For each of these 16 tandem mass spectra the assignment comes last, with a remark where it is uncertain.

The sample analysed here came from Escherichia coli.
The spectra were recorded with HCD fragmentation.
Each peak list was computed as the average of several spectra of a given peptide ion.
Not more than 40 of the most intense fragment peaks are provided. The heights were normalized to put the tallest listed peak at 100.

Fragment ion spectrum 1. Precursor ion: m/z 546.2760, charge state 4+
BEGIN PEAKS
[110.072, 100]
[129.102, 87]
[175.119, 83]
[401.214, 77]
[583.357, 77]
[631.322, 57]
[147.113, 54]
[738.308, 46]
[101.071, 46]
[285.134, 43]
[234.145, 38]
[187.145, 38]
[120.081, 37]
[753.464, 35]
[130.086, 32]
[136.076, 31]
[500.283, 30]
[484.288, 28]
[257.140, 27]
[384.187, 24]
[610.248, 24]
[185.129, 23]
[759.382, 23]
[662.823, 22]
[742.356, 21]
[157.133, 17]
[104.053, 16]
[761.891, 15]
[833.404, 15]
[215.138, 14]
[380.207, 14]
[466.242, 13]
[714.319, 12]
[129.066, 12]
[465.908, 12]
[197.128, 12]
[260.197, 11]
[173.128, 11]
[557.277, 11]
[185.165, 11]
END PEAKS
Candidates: {"HFINSDKRDPNVQMVPER": "99%"}
Peak labels: [(175.119, "y1"), (401.214, "y3"), (500.283, "y4"), (631.322, "y5"), (759.382, "y6"), (285.134, "b2"), (714.319, "b6"), (557.277, "b9++"), (662.823, "b11++"), (384.187, "y3-NH3"), (742.356, "y6-NH3"), (257.140, "a2"), (197.128, "internal VP"), (101.071, "imm. Q"), (104.053, "imm. M"), (110.072, "imm. H"), (120.081, "imm. F")]

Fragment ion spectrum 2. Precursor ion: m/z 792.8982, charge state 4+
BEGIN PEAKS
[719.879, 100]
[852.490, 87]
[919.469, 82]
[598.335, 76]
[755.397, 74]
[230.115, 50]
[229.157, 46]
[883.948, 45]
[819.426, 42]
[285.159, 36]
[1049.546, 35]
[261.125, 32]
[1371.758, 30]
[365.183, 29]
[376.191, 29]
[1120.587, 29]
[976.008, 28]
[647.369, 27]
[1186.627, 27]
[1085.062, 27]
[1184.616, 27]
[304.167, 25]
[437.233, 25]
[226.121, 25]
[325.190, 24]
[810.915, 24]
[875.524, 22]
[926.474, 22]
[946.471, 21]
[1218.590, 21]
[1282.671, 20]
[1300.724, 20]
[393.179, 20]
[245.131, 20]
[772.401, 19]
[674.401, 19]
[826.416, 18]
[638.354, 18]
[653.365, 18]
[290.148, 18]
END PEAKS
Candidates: {"GTAYPDPVQAAFIAEQAGADGITVHLREDR": "99%"}
Peak labels: [(290.148, "y2"), (598.335, "y10++"), (719.879, "y13++"), (755.397, "y14++"), (819.426, "y15++"), (883.948, "y16++"), (919.469, "y17++"), (976.008, "y18++"), (1049.546, "y19++"), (1085.062, "y20++"), (1120.587, "y21++"), (1184.616, "y22++"), (1282.671, "y24++"), (230.115, "b3"), (393.179, "b4"), (1218.590, "b12"), (810.915, "y15-NH3++"), (365.183, "a4"), (261.125, "internal YP"), (325.190, "internal PVQ")]

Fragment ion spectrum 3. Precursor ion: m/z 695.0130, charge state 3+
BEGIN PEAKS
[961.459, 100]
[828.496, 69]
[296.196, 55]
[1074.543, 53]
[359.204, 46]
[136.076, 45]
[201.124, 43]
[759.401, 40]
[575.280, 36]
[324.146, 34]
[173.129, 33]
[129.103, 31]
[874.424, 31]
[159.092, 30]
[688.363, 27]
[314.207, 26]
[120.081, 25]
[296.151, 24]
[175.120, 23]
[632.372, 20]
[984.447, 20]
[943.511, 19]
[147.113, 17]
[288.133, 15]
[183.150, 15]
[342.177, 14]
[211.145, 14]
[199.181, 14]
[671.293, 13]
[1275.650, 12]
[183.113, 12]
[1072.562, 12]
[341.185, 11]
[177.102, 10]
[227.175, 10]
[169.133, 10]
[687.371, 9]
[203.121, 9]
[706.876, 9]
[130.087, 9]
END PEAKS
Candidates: {"HWAFEPDKEDPVSSLGIR": "90%"}
Peak labels: [(175.120, "y1"), (632.372, "y6"), (828.496, "y8"), (943.511, "y9"), (1072.562, "y10"), (706.876, "y13++"), (324.146, "b2"), (671.293, "b5"), (296.151, "a2"), (341.185, "internal PDK"), (120.081, "imm. F"), (159.092, "imm. W")]

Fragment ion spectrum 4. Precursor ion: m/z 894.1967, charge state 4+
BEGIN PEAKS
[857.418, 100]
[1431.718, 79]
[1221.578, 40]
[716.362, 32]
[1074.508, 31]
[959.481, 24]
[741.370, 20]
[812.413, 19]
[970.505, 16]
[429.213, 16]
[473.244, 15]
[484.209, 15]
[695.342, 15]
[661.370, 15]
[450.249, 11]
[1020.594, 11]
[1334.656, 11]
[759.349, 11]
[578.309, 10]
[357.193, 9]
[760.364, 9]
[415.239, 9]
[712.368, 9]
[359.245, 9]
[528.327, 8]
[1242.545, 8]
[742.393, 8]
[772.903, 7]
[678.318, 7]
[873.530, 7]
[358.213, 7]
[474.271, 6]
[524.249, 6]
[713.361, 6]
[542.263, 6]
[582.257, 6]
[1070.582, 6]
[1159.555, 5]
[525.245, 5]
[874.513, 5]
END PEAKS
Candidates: {"HPFTEFPEQEWN[+0.9840]DVIAVNQTAVFLVSQAVTR": "30%", "HPFTEFPEQEWNDVIAVN[+0.9840]QTAVFLVSQAVTR": "30%"}
Peak labels for the leading candidate: [(661.370, "y6"), (873.530, "y8"), (1020.594, "y9"), (759.349, "b6"), (1242.545, "b10"), (358.213, "y3-NH3"), (741.370, "b6-H2O"), (484.209, "b8-H2O++"), (760.364, "b6 13C")]

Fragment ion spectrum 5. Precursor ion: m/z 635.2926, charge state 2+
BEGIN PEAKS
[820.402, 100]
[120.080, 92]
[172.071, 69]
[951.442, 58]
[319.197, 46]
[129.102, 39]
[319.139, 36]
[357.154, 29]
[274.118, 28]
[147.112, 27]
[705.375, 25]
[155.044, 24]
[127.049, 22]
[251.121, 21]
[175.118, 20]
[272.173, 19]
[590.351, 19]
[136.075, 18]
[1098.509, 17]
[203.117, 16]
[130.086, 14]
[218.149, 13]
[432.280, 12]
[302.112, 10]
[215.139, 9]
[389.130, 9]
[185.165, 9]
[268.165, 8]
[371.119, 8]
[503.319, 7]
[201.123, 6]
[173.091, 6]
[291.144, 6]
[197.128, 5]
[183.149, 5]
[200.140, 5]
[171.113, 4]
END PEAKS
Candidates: {"GNFMDDSAITAK": "99%"}
Peak labels: [(147.112, "y1"), (218.149, "y2"), (319.197, "y3"), (432.280, "y4"), (503.319, "y5"), (590.351, "y6"), (705.375, "y7"), (820.402, "y8"), (951.442, "y9"), (1098.509, "y10"), (172.071, "b2"), (319.139, "b3"), (129.102, "y1-H2O"), (130.086, "y1-NH3"), (200.140, "y2-H2O"), (201.123, "y2-NH3"), (155.044, "b2-NH3"), (302.112, "b3-NH3"), (291.144, "a3"), (173.091, "internal TA"), (197.128, "internal IT-H2O"), (215.139, "internal IT"), (389.130, "internal DDSA"), (120.080, "imm. F")]

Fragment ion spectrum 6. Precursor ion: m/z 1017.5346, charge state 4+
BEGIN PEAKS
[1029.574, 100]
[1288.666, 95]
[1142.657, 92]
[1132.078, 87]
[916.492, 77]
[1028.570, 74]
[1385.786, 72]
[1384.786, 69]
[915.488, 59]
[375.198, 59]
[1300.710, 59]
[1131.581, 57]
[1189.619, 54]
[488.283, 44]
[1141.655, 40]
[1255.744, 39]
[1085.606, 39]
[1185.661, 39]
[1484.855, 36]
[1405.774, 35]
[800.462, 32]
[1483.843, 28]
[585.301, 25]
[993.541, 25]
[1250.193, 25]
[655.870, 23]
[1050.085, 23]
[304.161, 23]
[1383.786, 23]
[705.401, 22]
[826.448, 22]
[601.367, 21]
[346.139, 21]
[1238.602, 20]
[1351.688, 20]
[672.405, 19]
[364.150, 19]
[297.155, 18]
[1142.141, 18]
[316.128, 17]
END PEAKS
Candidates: {"GIEWVQIDEPALVLELPQAWLDAYKPAYDALQGQVK": "60%"}
Peak labels: [(672.405, "y6"), (1189.619, "y11"), (1131.581, "y20++"), (585.301, "b5"), (826.448, "b7"), (1238.602, "b11"), (1351.688, "b12"), (1132.078, "y20++ 13C")]

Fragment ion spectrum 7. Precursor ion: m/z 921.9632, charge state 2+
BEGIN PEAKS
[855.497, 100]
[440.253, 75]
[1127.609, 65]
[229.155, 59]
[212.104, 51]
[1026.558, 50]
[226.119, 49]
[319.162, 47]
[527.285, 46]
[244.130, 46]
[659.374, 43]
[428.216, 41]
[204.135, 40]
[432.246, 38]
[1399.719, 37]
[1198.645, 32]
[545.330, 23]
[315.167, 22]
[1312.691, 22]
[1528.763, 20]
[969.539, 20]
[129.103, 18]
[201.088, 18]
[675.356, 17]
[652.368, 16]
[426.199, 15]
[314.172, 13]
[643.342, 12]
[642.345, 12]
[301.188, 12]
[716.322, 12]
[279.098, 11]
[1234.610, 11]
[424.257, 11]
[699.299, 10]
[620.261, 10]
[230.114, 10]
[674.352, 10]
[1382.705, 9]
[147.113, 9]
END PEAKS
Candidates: {"GSVAESNATGNPVNLLDGK": "99%"}
Peak labels: [(147.113, "y1"), (204.135, "y2"), (319.162, "y3"), (432.246, "y4"), (545.330, "y5"), (659.374, "y6"), (855.497, "y8"), (969.539, "y9"), (1026.558, "y10"), (1127.609, "y11"), (1198.645, "y12"), (1312.691, "y13"), (1399.719, "y14"), (1528.763, "y15"), (244.130, "b3"), (315.167, "b4"), (716.322, "b8"), (129.103, "y1-H2O"), (642.345, "y6-NH3"), (1382.705, "y14-NH3"), (226.119, "b3-H2O"), (426.199, "b5-H2O"), (699.299, "b8-NH3"), (201.088, "internal AE"), (212.104, "internal NP"), (230.114, "internal ATG"), (424.257, "internal PVNL"), (652.368, "internal PVNLLD")]

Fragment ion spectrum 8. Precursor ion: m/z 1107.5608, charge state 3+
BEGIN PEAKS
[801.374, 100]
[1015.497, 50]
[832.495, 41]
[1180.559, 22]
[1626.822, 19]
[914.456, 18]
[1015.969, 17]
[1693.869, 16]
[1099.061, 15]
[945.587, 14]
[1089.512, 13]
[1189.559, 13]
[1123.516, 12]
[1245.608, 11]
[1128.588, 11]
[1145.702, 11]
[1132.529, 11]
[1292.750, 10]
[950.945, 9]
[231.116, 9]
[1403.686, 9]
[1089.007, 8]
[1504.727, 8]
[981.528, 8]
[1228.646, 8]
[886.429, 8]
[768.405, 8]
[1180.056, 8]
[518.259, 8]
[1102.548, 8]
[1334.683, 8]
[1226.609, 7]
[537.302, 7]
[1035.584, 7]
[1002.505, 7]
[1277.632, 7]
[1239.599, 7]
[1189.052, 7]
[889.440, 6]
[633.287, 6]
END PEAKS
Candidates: {"GQTAYSSVILGNVGN[+0.9840]QLLTM[+15.9949]QITLPADDQQK": "50%", "GQTAYSSVILGN[+0.9840]VGNQLLTM[+15.9949]QITLPADDQQK": "40%"}
Peak labels for the leading candidate: [(518.259, "y4"), (633.287, "y5"), (801.374, "y7"), (914.456, "y8"), (1015.497, "y9"), (1128.588, "y10"), (1403.686, "y12"), (1504.727, "y13"), (1239.599, "y11-NH3"), (889.440, "b9-H2O")]

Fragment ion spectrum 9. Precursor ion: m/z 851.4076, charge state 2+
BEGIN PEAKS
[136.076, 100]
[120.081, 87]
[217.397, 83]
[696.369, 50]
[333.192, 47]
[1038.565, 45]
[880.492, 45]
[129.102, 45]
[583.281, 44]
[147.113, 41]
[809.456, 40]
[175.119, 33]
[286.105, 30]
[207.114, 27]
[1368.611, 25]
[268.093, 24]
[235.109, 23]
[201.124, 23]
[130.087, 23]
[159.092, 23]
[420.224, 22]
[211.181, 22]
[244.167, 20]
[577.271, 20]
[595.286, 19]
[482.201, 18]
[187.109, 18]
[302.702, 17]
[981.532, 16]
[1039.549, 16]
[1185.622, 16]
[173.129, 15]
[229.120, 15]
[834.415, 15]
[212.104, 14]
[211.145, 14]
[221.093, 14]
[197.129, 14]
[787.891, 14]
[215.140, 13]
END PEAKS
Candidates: {"GTADN[+0.9840]GFGTALLYSGTR": "99%"}
Peak labels: [(175.119, "y1"), (333.192, "y3"), (420.224, "y4"), (583.281, "y5"), (696.369, "y6"), (809.456, "y7"), (880.492, "y8"), (981.532, "y9"), (1038.565, "y10"), (1185.622, "y11"), (212.104, "b3-H2O"), (120.081, "imm. F"), (136.076, "imm. Y")]

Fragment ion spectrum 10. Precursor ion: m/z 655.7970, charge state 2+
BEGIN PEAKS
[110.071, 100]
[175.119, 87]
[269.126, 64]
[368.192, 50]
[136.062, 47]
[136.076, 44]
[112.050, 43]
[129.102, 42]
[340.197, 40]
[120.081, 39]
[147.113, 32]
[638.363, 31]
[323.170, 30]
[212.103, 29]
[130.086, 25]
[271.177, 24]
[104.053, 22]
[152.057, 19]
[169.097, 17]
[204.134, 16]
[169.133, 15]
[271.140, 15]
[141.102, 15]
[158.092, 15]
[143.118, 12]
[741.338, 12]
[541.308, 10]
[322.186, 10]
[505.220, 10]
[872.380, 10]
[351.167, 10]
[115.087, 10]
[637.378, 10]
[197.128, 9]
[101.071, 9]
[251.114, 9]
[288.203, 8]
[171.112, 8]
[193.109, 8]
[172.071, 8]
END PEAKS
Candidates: {"GLMHMSDTSGFK": "90%"}
Peak labels: [(147.113, "y1"), (741.338, "y7"), (872.380, "y8"), (505.220, "y9++"), (171.112, "b2"), (129.102, "y1-H2O"), (130.086, "y1-NH3"), (143.118, "a2"), (104.053, "imm. M"), (110.071, "imm. H"), (120.081, "imm. F")]

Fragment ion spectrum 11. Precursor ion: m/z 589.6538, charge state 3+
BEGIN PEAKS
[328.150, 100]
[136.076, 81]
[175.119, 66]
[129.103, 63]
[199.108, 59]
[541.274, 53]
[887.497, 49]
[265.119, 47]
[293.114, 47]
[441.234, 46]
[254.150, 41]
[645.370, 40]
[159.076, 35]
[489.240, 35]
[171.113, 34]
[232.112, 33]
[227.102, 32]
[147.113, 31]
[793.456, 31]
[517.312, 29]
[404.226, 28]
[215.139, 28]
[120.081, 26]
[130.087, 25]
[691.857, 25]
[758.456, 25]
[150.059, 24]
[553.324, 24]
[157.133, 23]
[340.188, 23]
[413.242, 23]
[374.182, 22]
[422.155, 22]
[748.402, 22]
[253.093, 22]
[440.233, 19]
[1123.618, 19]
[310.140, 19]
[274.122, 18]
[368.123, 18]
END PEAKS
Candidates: {"GTLLC[+57.0215]VSDKPLHGEIK": "90%"}
Peak labels: [(147.113, "y1"), (793.456, "y7"), (1123.618, "y10"), (691.857, "y12++"), (748.402, "y13++"), (159.076, "b2"), (129.103, "y1-H2O"), (130.087, "y1-NH3"), (254.150, "b3-H2O")]

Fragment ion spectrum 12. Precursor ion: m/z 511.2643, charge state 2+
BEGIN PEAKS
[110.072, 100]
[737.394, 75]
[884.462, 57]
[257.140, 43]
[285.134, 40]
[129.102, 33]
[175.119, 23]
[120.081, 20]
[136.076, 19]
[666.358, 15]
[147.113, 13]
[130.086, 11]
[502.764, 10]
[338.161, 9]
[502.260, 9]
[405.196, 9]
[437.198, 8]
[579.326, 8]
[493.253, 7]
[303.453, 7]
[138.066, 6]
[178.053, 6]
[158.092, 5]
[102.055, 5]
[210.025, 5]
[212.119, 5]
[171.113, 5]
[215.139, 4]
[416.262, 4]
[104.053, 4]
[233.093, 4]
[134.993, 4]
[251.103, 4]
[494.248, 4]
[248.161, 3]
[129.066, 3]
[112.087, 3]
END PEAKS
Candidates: {"HFASYLGAR": "99%"}
Peak labels: [(175.119, "y1"), (416.262, "y4"), (579.326, "y5"), (666.358, "y6"), (737.394, "y7"), (884.462, "y8"), (285.134, "b2"), (158.092, "y1-NH3"), (338.161, "b3-H2O"), (257.140, "a2"), (502.260, "prec-H2O++"), (129.066, "internal GA"), (171.113, "internal LG"), (233.093, "internal SY-H2O"), (251.103, "internal SY"), (110.072, "imm. H"), (112.087, "imm. R-NH3"), (120.081, "imm. F"), (136.076, "imm. Y"), (502.764, "prec-H2O++ 13C")]

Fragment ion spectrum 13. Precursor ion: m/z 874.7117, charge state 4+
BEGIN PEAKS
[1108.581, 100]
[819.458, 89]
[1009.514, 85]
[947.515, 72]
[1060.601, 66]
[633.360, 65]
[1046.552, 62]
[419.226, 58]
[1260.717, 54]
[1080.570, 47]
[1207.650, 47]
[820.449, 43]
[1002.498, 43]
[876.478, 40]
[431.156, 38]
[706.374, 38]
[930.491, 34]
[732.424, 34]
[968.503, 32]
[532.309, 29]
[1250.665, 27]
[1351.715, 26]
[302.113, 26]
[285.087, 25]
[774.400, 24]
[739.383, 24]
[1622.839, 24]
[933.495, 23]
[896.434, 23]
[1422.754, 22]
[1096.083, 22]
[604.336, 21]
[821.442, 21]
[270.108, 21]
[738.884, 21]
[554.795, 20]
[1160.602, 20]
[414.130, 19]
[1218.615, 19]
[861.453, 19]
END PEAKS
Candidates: {"GIMLDHATGIVVGETAVIEN[+0.9840]DVSILQSVTLGGTGK": "90%"}
Peak labels: [(419.226, "y5"), (532.309, "y6"), (633.360, "y7"), (732.424, "y8"), (819.458, "y9"), (947.515, "y10"), (1060.601, "y11"), (1260.717, "y13"), (896.434, "b9"), (1009.514, "b10"), (1108.581, "b11"), (554.795, "b11++"), (1207.650, "b12"), (604.336, "b12++"), (1218.615, "b24++"), (930.491, "y10-NH3"), (738.884, "b15-H2O++"), (774.400, "b16-H2O++"), (739.383, "b15-H2O++ 13C"), (820.449, "y9 13C"), (821.442, "y9 13C2")]

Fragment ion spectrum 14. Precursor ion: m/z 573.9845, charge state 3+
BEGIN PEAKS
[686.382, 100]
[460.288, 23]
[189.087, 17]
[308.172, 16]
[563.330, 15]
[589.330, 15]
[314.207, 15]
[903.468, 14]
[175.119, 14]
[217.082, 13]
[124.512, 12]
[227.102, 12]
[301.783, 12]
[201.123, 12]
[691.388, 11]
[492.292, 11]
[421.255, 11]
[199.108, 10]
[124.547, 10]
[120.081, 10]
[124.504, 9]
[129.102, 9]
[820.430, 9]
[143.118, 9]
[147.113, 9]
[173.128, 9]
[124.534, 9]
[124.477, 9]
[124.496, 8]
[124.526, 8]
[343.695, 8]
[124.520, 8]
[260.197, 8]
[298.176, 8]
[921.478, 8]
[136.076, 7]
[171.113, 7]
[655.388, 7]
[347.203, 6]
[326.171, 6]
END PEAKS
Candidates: {"GIHIAAQETLPELATR": "99%"}
Peak labels: [(175.119, "y1"), (347.203, "y3"), (460.288, "y4"), (589.330, "y5"), (686.382, "y6"), (343.695, "y6++"), (171.113, "b2"), (308.172, "b3"), (421.255, "b4"), (492.292, "b5"), (563.330, "b6"), (691.388, "b7"), (820.430, "b8"), (921.478, "b9"), (903.468, "b9-H2O"), (143.118, "a2"), (199.108, "internal PE-CO"), (227.102, "internal PE")]

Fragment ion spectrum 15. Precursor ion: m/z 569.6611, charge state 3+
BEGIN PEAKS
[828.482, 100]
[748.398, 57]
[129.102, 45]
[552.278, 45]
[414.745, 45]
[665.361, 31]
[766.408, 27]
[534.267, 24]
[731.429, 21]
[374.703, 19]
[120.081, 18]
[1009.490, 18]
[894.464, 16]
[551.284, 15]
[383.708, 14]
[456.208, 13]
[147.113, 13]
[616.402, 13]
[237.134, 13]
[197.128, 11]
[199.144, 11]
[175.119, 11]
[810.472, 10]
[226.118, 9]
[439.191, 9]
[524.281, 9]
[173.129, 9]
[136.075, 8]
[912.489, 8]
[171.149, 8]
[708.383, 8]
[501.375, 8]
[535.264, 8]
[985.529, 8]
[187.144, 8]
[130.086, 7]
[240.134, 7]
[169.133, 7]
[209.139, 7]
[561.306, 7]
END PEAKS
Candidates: {"HVDSLITIPN[+0.9840]DKLLK": "99%"}
Peak labels: [(147.113, "y1"), (187.144, "y3++"), (501.375, "y4"), (616.402, "y5"), (731.429, "y6"), (828.482, "y7"), (414.745, "y7++"), (237.134, "b2"), (439.191, "b4"), (552.278, "b5"), (665.361, "b6"), (766.408, "b7"), (383.708, "b7++"), (129.102, "y1-H2O"), (130.086, "y1-NH3"), (810.472, "y7-H2O"), (534.267, "b5-H2O"), (748.398, "b7-H2O"), (374.703, "b7-H2O++"), (209.139, "a2"), (524.281, "a5"), (456.208, "internal PN[+0.9840]DK"), (535.264, "b5-H2O 13C")]

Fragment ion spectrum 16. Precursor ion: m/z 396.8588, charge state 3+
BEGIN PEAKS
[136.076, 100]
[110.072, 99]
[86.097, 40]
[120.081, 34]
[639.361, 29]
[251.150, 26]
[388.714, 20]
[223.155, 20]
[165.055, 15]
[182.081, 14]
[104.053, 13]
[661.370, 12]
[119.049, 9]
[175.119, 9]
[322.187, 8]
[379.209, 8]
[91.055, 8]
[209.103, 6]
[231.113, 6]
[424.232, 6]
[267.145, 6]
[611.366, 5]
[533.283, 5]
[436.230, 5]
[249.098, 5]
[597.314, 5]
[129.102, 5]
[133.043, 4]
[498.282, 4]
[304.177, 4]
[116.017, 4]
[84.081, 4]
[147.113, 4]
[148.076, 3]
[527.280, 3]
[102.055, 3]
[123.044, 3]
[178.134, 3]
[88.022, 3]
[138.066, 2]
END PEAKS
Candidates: {"HLAGFIHAC[+57.0215]Y": "99%"}
Peak labels: [(182.081, "y1"), (251.150, "b2"), (322.187, "b3"), (379.209, "b4"), (639.361, "b6"), (388.714, "b7++"), (424.232, "b8++"), (304.177, "b3-H2O"), (223.155, "a2"), (611.366, "a6"), (209.103, "internal HA"), (86.097, "imm. L/I"), (110.072, "imm. H"), (120.081, "imm. F"), (133.043, "imm. C(cam)"), (136.076, "imm. Y")]